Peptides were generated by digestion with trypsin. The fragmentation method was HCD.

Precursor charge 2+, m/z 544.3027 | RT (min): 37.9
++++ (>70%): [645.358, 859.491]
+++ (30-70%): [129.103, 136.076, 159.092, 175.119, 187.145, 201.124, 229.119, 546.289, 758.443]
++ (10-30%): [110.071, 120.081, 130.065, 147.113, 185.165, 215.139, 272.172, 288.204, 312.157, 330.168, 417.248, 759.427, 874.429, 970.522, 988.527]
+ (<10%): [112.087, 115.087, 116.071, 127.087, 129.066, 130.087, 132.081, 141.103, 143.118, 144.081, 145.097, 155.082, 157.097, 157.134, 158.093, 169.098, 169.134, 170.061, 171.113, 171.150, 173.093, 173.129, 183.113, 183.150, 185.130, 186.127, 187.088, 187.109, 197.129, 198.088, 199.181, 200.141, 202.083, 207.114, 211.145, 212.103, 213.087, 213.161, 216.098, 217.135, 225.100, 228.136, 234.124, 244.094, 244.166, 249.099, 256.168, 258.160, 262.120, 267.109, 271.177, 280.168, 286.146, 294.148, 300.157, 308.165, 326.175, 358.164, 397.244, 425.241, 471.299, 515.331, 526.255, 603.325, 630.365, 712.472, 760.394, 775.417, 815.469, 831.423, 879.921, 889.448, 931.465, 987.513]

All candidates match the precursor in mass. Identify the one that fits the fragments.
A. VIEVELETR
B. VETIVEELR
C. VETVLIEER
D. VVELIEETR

Answer: B
Per candidate, the matched b and y ions number 3 for A, 10 for B, 7 for C and 3 for D.

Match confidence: firm
Peaks accounted for:
112.087 immonium R-17
158.093 y(1)-17
175.119 y(1)
185.165 internal IV-28
187.145 internal TI-28
197.129 internal TI-18
201.124 a(2)
213.161 internal IV
215.139 internal TI
229.119 b(2)
271.177 y(2)-17
288.204 y(2)
312.157 b(3)-18
330.168 b(3)
358.164 internal VEE
417.248 y(3)
425.241 b(4)-18
546.289 y(4)
645.358 y(5)
758.443 y(6)
859.491 y(7)
970.522 y(8)-18
988.527 y(8)